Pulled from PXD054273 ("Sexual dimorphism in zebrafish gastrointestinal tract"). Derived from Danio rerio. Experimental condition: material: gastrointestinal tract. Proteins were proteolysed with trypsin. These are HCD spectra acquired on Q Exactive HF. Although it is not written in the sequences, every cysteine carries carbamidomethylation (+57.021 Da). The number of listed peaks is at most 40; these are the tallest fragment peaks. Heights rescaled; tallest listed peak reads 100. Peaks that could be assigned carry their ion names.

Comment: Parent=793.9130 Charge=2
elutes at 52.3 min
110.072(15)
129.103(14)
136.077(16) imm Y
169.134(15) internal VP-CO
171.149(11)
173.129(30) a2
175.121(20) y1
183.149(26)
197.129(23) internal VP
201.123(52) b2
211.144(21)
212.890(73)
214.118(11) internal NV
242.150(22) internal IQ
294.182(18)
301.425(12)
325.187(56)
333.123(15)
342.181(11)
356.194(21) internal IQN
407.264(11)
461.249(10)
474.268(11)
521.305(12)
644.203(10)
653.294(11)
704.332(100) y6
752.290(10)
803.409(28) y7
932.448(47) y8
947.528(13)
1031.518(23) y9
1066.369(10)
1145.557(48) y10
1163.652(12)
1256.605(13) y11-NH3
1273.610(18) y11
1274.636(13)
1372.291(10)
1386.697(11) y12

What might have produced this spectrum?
{"TVIQNVEVPYGPDR": "firm"}

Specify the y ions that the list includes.
y1, y6, y7, y8, y9, y10, y11 and y12.

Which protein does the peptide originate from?
Carboxypeptidase M isoform X1 (cpm, A0AC58J6L8), residues 370 to 383.